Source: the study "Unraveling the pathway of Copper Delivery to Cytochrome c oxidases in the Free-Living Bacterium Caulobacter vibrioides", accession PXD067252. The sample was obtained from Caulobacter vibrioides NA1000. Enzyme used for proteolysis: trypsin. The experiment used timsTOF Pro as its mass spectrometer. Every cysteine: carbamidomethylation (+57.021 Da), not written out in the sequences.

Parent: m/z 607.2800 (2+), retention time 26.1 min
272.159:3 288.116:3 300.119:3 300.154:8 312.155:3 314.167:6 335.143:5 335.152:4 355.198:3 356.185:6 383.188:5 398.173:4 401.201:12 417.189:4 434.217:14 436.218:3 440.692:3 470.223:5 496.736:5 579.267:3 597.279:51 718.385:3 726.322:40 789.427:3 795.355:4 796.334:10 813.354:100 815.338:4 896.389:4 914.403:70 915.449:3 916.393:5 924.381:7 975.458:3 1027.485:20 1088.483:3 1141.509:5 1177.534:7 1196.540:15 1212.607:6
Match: ADLTSEYVCR - 99%
Mass error: +0.8 ppm | Intensity explained: 76% | Protein: Cyclohexanone monooxygenase (CCNA_02652, A0A0H3CB53) | Protein positions: 395-404 | Taxon: Caulobacter vibrioides | Order taken from the database: A1-D2, C9-R10
Fragment assignments:
- 272.16: a3
- 300.15: b3
- 335.15: y2
- 383.19: b4-H2O
- 398.17: y6-H2O++
- 401.20: b4
- 417.19: y3-NH3
- 434.22: y3
- 470.22: b5-H2O
- 579.27: y4-H2O
- 597.28: y4
- 726.32: y5
- 796.33: y6-NH3
- 813.35: y6
- 896.39: y7-H2O
- 914.40: y7
- 1027.49: y8